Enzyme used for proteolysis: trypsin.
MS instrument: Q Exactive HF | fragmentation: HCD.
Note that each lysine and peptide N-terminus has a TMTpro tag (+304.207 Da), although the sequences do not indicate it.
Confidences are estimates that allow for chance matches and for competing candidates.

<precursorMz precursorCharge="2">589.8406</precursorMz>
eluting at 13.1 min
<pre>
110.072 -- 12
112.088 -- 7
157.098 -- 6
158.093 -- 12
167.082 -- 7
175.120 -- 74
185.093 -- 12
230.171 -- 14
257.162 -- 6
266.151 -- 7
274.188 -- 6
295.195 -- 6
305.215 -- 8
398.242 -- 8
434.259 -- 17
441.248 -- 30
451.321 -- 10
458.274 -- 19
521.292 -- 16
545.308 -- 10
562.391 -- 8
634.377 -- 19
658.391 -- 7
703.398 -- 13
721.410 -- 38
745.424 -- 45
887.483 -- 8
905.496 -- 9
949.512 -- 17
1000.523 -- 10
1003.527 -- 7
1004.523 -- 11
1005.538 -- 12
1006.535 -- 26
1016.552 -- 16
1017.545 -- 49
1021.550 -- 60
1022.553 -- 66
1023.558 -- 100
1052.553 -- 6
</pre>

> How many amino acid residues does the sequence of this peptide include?
Number of residues: 8.

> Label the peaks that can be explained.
{"175.120": "y1", "274.188": "y2", "458.274": "y4", "545.308": "y5", "658.391": "y6", "745.424": "y7", "434.259": "b1", "521.292": "b2", "634.377": "b3", "721.410": "b4", "905.496": "b6", "158.093": "y1-NH3", "257.162": "y2-NH3", "441.248": "y4-NH3", "703.398": "b4-H2O", "887.483": "b6-H2O", "157.098": "SP-CO internal", "167.082": "SP-H2O internal", "185.093": "SP internal", "112.088": "R-NH3 immonium", "305.215": "tag ion"}

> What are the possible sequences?
ESLSPSVR (99%)

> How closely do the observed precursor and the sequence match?
The calculated value is m/z 589.8386, and the resulting error is +3.3 ppm.

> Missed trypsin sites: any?
Count: 0.

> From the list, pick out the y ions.
y1, y2, y4, y5, y6 and y7.